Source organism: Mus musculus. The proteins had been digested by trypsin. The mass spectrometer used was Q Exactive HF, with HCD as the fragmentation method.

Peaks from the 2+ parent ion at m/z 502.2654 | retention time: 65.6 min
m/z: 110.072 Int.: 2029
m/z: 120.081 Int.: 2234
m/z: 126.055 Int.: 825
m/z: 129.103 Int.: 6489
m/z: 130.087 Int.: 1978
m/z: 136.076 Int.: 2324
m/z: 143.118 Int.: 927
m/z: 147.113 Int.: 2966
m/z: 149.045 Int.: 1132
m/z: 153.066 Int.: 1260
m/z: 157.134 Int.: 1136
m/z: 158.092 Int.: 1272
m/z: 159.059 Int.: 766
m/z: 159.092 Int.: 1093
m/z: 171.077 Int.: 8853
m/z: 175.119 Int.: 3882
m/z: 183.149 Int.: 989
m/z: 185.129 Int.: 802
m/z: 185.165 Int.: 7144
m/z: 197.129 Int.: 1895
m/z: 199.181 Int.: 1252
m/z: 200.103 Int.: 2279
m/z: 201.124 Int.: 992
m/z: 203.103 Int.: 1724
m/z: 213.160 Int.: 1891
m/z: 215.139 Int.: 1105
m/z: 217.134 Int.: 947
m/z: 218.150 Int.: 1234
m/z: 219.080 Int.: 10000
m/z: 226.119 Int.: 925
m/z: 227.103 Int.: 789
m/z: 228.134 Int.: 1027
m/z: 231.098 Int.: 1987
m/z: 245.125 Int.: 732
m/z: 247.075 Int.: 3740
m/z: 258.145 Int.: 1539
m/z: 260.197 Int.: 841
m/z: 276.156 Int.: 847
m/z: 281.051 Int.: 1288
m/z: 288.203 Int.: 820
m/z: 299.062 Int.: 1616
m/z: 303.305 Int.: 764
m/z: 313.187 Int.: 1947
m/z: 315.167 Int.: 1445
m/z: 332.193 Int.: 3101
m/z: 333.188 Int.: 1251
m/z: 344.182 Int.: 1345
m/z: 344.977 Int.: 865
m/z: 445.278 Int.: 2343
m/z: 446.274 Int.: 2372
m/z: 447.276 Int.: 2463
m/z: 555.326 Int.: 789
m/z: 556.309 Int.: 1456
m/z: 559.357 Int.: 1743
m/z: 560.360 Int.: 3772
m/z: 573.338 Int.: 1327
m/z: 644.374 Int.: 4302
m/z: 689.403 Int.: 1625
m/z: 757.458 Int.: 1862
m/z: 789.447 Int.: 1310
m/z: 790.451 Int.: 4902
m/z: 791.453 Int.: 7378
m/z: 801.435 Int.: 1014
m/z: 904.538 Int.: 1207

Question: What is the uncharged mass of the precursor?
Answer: It is 1002.516 Da, since (m/z − 1.00728) × 2 gives that value.

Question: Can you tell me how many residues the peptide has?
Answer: Length: 9 residues.

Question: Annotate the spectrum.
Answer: 147.113 y1 +K | 218.150 y2 +A | 332.193 y3 +N | 445.278 y4 +L | 573.338 y5 +Q | 644.374 y6 +A | 757.458 y7 +L | 247.075 b2 +DM | 129.103 y1-H2O | 130.087 y1-NH3 | 201.124 y2-NH3 | 315.167 y3-NH3 | 556.309 y5-NH3 | 219.080 a2 | 313.187 internal LAQ

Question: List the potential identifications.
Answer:
1. DMLAQLNAK, very strong, 99%
Probably mixed in: VLTEIIASR (2+), giving 175.119 y1 | 213.160 b2 | 333.188 y3 | 446.274 y4 | 559.357 y5 | 789.447 y7